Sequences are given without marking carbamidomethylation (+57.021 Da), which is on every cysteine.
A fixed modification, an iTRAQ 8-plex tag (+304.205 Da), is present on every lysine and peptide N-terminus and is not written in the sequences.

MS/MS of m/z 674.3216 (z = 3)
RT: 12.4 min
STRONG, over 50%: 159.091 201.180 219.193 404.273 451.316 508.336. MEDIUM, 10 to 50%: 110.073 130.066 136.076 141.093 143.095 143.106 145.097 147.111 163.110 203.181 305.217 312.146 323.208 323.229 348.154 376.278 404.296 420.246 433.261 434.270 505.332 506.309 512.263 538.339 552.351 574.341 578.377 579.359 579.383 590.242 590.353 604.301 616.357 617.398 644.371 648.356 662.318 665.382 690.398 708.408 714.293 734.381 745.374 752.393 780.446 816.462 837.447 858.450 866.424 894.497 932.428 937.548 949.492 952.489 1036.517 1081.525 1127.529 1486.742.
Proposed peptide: VTCSNTCWEAGK, 99%
PTMs: only the fixed ones
Monoisotopic mass: 2019.9968 Da
Precursor error: -26.6 ppm
Matched intensity: 34%
Bond coverage: 10 of 11
Neutral mass: 2019.943 Da
Residues the ladder does not order: T6-C7
Assigned peaks: 404.27 b1, 451.32 y1, 508.34 y2, 159.09 imm(W), 708.41 y4, 866.42 b5, 305.22 intact tag, 752.39 b4, 505.33 b2, 1036.52 y6-H2O, 734.38 b4-H2O, 949.49 b6-H2O, 376.28 a1, 579.38 y3, 894.50 y5, 665.38 b3, 690.40 y4-H2O, 1127.53 b7

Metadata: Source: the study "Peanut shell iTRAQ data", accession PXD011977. The sample derives from Arachis hypogaea. The peptides result from digestion with trypsin. Spectrometer: TripleTOF 5600.